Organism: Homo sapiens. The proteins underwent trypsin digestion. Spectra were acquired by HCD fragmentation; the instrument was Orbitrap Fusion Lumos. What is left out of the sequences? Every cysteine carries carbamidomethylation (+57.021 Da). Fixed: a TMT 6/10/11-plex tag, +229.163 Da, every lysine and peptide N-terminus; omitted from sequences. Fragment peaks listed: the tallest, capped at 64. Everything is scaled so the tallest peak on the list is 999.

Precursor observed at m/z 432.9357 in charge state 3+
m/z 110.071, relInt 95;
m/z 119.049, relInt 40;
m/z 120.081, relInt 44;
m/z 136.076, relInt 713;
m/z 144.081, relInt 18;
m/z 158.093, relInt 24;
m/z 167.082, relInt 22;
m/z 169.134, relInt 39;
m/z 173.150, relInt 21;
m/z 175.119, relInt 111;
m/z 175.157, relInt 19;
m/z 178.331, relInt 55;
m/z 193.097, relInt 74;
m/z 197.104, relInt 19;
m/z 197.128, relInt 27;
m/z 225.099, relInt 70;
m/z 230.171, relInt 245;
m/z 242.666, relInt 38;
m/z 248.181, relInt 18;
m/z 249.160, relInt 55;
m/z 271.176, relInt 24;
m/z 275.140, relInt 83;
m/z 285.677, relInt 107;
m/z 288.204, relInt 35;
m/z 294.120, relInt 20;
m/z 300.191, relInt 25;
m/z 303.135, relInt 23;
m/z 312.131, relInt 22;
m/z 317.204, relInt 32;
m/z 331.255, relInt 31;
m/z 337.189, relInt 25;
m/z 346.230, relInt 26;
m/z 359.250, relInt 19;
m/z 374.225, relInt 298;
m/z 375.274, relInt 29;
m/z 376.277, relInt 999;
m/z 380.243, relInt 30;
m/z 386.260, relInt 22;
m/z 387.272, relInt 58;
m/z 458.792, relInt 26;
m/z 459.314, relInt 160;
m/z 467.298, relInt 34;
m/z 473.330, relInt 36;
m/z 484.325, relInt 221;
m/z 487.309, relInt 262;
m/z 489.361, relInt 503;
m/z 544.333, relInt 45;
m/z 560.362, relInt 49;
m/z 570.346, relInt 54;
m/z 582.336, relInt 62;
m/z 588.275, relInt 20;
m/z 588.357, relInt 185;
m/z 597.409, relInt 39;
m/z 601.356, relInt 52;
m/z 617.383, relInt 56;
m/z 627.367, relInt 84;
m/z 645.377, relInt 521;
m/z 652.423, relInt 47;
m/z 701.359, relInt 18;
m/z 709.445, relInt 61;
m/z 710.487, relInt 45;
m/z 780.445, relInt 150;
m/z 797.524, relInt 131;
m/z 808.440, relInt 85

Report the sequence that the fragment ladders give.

From precursor m/z 432.9357 and charge 3+, the neutral mass comes to 1295.785 Da.

y-ion series, C-terminus onward, starting at 19.018 (water plus a proton):
y1 376.277: +357.259 = K(+229.16)
y2 489.361: +113.084 = L/I
y3 652.423: +163.062 = Y
y4 709.445: +57.022 = G
Delta mass, final y ion to intact peptide (MH+): 587.35 = an unresolved gap

b ions in order from the N-terminus, measured from a proton (1.007):
b1 317.204: +316.197 = S with the terminal +229.16
b2 374.225: +57.021 = G
b3 487.309: +113.084 = L/I
b4 588.357: +101.048 = T
b5 645.377: +57.020 = G
b6 808.440: +163.063 = Y
Interval from the last b ion to the full peptide (MH+ less H2O): 470.34 = perhaps K(+229.16) + L/I (order unknown)

Peptide matched to the spectrum: SGLTGYIK, computed mass 1295.785 Da. The masses do not tell L from I, so that choice is not read from the ladders.

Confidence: 99%
Fragment annotation:
| m/z | ion |
|---|---|
| 136.08 | imm(Y) |
| 230.17 | intact tag |
| 317.20 | b1 |
| 346.23 | a2 |
| 359.25 | y1-NH3 |
| 374.23 | b2 |
| 376.28 | y1 |
| 459.31 | a3 |
| 487.31 | b3 |
| 489.36 | y2 |
| 560.36 | a4 |
| 570.35 | b4-H2O |
| 588.36 | b4 |
| 617.38 | a5 |
| 627.37 | b5-H2O |
| 645.38 | b5 |
| 652.42 | y3 |
| 709.45 | y4 |
| 780.45 | a6 |
| 808.44 | b6 |